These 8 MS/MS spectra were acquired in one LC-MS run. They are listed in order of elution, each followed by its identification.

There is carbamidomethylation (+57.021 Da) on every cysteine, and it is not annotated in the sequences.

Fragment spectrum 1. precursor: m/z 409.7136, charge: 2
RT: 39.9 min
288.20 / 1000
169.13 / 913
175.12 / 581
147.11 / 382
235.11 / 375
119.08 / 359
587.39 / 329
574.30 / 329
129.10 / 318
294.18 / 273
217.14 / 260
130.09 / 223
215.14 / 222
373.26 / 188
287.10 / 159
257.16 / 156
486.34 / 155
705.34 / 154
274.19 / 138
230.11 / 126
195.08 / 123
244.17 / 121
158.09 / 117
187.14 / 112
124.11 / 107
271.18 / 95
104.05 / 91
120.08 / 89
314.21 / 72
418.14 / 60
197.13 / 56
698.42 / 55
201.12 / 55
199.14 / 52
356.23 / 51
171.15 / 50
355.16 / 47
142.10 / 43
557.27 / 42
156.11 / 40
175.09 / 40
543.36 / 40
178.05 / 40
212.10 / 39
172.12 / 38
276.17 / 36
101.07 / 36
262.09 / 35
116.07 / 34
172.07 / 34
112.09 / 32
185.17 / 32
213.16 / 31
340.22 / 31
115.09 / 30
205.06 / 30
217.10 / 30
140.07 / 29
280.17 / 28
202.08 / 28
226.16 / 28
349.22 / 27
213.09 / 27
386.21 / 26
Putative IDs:
  LMGNDIR (strong, 95%)
Mods: none | Backbone bonds with an ion: 4 of 6
Labelled peaks: 104.05 [imm. M] | 112.09 [imm. R-NH3] | 158.09 [y1-NH3] | 175.12 [y1] | 217.14 [a2] | 271.18 [y2-NH3] | 287.10 [internal-GND] | 288.20 [y2] | 386.21 [y3-NH3] | 418.14 [internal-MGND] | 557.27 [y5-NH3] | 574.30 [y5] | 705.34 [y6]

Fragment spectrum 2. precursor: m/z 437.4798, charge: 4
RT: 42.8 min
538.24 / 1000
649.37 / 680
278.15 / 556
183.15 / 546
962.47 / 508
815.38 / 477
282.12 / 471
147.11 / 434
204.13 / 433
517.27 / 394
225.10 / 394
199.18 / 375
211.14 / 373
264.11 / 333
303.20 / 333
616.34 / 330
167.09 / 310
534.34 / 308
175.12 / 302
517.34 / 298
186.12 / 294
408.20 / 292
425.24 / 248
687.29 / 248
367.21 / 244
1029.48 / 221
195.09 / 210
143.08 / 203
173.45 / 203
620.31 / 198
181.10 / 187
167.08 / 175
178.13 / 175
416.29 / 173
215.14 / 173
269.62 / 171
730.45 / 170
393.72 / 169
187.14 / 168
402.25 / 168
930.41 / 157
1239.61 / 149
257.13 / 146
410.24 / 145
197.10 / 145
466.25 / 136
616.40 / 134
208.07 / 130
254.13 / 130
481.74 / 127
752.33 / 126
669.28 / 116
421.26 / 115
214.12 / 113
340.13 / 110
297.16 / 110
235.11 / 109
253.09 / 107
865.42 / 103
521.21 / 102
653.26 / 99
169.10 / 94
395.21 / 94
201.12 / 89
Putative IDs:
  ILSGHPLVDHREDMK (strong, 90%)
Mods: none | Backbone bonds with an ion: 6 of 14
Labelled peaks: 147.11 [y1] | 199.18 [a2] | 278.15 [y2] | 408.20 [y6++] | 620.31 [y10++] | 815.38 [y6] | 930.41 [y7] | 1029.48 [y8] | 1239.61 [y10]
Likely interfering peptide: SHDIFVR [z=2] - 175.12 [y1] | 225.10 [b2] | 340.13 [b3] | 421.26 [y3] | 534.34 [y4] | 649.37 [y5]

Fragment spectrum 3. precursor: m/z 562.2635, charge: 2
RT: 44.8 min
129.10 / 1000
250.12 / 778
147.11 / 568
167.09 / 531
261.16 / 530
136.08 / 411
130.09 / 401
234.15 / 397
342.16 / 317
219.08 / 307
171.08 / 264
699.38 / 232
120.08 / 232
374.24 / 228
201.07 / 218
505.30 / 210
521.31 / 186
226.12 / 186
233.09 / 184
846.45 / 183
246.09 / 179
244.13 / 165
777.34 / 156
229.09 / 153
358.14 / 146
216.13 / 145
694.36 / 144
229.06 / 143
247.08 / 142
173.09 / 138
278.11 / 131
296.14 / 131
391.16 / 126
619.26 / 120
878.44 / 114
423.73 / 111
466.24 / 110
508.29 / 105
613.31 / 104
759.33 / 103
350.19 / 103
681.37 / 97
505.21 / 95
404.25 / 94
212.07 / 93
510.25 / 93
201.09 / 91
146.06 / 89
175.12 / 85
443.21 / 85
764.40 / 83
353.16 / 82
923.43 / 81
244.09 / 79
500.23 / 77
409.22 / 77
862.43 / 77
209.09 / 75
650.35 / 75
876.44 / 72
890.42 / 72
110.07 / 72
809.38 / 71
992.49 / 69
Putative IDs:
  MNNNEFINK (very strong, 99%)
Mods: none | Backbone bonds with an ion: 8 of 8
Labelled peaks: 120.08 [imm. F] | 129.10 [y1-H2O] | 130.09 [y1-NH3] | 147.11 [y1] | 229.06 [b2-NH3] | 244.13 [y2-NH3] | 246.09 [b2] | 261.16 [y2] | 358.14 [internal-NNE] | 374.24 [y3] | 391.16 [internal-NEF] | 505.21 [internal-NNEF] | 521.31 [y4] | 650.35 [y5] | 764.40 [y6] | 878.44 [y7] | 992.49 [y8]

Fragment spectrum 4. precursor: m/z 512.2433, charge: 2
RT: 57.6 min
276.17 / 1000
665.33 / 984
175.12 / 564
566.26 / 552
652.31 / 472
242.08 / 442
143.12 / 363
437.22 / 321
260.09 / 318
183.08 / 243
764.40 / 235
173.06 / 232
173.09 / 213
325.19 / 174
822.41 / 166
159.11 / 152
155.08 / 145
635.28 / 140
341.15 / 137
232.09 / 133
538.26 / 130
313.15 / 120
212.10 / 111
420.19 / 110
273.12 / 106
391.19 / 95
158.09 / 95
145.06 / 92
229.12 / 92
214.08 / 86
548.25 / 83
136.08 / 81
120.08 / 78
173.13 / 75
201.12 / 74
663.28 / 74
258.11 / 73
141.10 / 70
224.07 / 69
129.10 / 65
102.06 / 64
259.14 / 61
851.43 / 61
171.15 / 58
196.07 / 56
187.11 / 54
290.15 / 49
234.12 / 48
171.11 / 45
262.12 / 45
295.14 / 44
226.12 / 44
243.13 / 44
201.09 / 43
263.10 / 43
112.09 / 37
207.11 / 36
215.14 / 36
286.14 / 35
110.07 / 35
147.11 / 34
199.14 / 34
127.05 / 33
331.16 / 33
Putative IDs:
  DGSVVEFDR (very strong, 99%)
Mods: none | Backbone bonds with an ion: 7 of 8
Labelled peaks: 102.06 [imm. E] | 112.09 [imm. R-NH3] | 120.08 [imm. F] | 145.06 [a2] | 158.09 [y1-NH3] | 159.11 [internal-SV-CO] | 171.15 [internal-VV-CO] | 173.06 [b2] | 175.12 [y1] | 187.11 [internal-SV] | 199.14 [internal-VV] | 201.12 [internal-VE-CO] | 229.12 [internal-VE] | 232.09 [a3] | 242.08 [b3-H2O] | 260.09 [b3] | 263.10 [internal-FD] | 273.12 [y2-NH3] | 290.15 [y2] | 341.15 [b4-H2O] | 420.19 [y3-NH3] | 437.22 [y3] | 548.25 [y4-H2O] | 566.26 [y4] | 665.33 [y5] | 764.40 [y6] | 851.43 [y7]
Likely interfering peptide: EAGINFDTR [z=2] - 201.09 [b2] | 258.11 [b3] | 276.17 [y2] | 391.19 [y3] | 538.26 [y4] | 652.31 [y5] | 822.41 [y7]

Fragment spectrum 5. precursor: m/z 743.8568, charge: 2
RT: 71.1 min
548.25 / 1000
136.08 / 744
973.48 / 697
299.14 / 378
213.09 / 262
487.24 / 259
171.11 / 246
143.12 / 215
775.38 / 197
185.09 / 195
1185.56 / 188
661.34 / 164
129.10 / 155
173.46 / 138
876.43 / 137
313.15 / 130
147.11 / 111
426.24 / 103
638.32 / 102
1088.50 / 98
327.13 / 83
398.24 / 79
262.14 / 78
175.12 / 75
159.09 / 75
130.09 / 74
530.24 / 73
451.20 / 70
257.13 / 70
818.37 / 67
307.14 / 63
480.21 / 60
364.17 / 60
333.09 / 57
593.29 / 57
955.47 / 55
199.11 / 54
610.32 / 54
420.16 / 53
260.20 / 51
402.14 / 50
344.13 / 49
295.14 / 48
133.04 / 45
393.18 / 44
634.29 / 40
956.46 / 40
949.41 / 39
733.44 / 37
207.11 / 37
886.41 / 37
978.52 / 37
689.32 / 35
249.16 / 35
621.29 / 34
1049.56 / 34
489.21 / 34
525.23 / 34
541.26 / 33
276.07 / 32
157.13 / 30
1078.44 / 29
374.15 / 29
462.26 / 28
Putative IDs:
  GLMPDPTNLPSGCK (very strong, 99%)
Mods: only the fixed ones | Backbone bonds with an ion: 12 of 13
Labelled peaks: 129.10 [y1-H2O] | 130.09 [y1-NH3] | 133.04 [imm. C(cam)] | 143.12 [a2] | 147.11 [y1] | 171.11 [b2] | 185.09 [internal-PS] | 199.11 [internal-PT] | 213.09 [internal-PD] | 295.14 [internal-PTN-H2O] | 307.14 [y2] | 313.15 [internal-PTN] | 344.13 [internal-MPD] | 364.17 [y3] | 402.14 [internal-PSGC] | 426.24 [internal-PTNL] | 451.20 [y4] | 487.24 [y9++] | 525.23 [internal-PDPTN] | 530.24 [y5-H2O] | 548.25 [y5] | 593.29 [y11++] | 610.32 [internal-PTNLPS] | 638.32 [internal-PDPTNL] | 661.34 [y6] | 775.38 [y7] | 876.43 [y8] | 955.47 [y9-H2O] | 956.46 [y9-NH3] | 973.48 [y9] | 1088.50 [y10] | 1185.56 [y11]

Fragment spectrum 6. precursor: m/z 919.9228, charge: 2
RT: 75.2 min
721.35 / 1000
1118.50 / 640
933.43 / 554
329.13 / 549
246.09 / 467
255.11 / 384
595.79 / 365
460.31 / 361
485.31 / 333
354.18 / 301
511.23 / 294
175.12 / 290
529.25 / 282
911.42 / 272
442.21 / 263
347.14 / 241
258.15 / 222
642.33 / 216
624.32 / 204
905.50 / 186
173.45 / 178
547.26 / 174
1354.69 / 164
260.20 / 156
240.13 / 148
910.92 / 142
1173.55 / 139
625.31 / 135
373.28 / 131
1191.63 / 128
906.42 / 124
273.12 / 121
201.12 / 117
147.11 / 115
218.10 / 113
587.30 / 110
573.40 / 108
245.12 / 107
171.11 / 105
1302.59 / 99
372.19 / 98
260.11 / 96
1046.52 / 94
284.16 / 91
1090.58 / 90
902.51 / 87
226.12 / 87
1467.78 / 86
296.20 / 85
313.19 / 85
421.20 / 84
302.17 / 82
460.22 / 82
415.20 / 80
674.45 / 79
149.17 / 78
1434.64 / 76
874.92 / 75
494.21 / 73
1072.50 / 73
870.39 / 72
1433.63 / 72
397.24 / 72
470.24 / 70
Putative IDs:
  IGSMMETRPDWCISR (strong, 90%)
Mods: only the fixed ones | Backbone bonds with an ion: 6 of 14
Labelled peaks: 171.11 [b2] | 175.12 [y1] | 240.13 [b3-H2O] | 245.12 [y2-NH3] | 258.15 [b3] | 470.24 [internal-TRPD] | 595.79 [y9++] | 721.35 [y5] | 906.42 [b8] | 910.92 [prec-H2O++] | 911.42 [prec-NH3++] | 933.43 [y7] | 1072.50 [y8-NH3] | 1118.50 [b10] | 1173.55 [y9-NH3] | 1302.59 [y10-NH3] | 1433.63 [y11-NH3] | 1434.64 [y11-NH3 13C]

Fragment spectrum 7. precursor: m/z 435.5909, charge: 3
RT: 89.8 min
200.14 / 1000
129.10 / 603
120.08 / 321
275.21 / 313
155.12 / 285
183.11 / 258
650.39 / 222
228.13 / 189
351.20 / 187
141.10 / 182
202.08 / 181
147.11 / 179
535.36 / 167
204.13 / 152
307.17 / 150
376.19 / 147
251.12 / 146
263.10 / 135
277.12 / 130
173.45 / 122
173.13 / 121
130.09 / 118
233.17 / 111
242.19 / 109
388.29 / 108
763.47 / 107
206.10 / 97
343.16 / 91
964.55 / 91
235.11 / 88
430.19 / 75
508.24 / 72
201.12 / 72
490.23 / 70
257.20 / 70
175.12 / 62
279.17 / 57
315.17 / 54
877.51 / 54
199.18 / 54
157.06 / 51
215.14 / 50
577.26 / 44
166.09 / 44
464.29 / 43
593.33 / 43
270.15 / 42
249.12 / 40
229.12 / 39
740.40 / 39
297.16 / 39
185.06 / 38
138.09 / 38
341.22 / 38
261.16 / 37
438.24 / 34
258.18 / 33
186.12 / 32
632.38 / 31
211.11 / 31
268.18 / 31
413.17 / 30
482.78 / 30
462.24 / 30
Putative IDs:
  NILSNIDFIKK (very strong, 99%)
Mods: none | Backbone bonds with an ion: 9 of 10
Labelled peaks: 120.08 [imm. F] | 129.10 [y1-H2O] | 130.09 [y1-NH3] | 147.11 [y1] | 200.14 [a2] | 211.11 [b2-NH3] | 228.13 [b2] | 257.20 [y2-H2O] | 258.18 [y2-NH3] | 268.18 [y4++] | 275.21 [y2] | 297.16 [internal-LSN-H2O] | 315.17 [internal-LSN] | 341.22 [b3] | 343.16 [internal-NID] | 376.19 [internal-IDF] | 388.29 [y3] | 430.19 [internal-SNID] | 482.78 [y8++] | 490.23 [internal-NIDF] | 535.36 [y4] | 632.38 [y5-H2O] | 650.39 [y5] | 763.47 [y6] | 877.51 [y7] | 964.55 [y8]

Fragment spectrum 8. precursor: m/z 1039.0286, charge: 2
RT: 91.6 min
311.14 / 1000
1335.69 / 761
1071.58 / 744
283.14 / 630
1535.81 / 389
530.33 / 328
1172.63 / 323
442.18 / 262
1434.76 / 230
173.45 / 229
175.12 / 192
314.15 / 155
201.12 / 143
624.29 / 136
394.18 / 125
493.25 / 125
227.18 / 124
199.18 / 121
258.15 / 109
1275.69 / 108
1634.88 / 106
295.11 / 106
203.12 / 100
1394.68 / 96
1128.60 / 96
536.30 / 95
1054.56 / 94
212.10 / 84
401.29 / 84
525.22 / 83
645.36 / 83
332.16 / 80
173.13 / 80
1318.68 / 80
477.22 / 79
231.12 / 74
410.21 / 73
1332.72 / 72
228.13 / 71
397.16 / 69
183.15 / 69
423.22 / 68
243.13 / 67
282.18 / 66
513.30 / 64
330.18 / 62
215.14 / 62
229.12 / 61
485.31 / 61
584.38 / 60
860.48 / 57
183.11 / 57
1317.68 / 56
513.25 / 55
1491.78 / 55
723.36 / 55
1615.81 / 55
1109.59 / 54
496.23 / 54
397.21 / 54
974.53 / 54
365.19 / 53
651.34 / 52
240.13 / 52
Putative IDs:
  FYMVTVYTPNSKDELLR with an M+1 precursor (strong, 90%)
Mods: none | Backbone bonds with an ion: 13 of 16
Labelled peaks: 173.13 [internal-VT-CO] | 175.12 [y1] | 183.11 [internal-VT-H2O] | 199.18 [internal-LL-CO] | 201.12 [internal-VT] | 203.12 [internal-MV-CO] | 212.10 [internal-PN] | 215.14 [internal-EL-CO] | 227.18 [internal-LL] | 231.12 [internal-MV] | 243.13 [internal-EL] | 283.14 [a2] | 295.11 [internal-YM] | 311.14 [b2] | 314.15 [internal-MVT-H2O] | 332.16 [internal-MVT] | 394.18 [internal-YMV] | 401.29 [y3] | 442.18 [b3] | 513.30 [y4-NH3] | 530.33 [y4] | 536.30 [y9++] | 624.29 [b5-H2O] | 645.36 [y5] | 723.36 [b6-H2O] | 860.48 [y7] | 974.53 [y8] | 1054.56 [y9-NH3] | 1071.58 [y9] | 1172.63 [y10] | 1317.68 [y11-H2O] | 1318.68 [y11-NH3] | 1335.69 [y11] | 1434.76 [y12] | 1535.81 [y13] | 1634.88 [y14]

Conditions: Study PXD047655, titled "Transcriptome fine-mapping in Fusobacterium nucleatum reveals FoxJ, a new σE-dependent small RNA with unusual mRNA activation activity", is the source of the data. The sample was obtained from Fusobacterium nucleatum subsp. nucleatum ATCC 23726. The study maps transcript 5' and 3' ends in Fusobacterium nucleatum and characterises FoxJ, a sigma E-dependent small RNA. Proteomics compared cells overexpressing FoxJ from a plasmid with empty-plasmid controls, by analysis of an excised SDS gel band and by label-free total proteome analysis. Sample conditions: strain: ATCC 23726; material: cells; genome: NZ_CP028109.1. The proteins underwent trypsin digestion. Spectra were acquired by HCD fragmentation; the instrument was Orbitrap Fusion.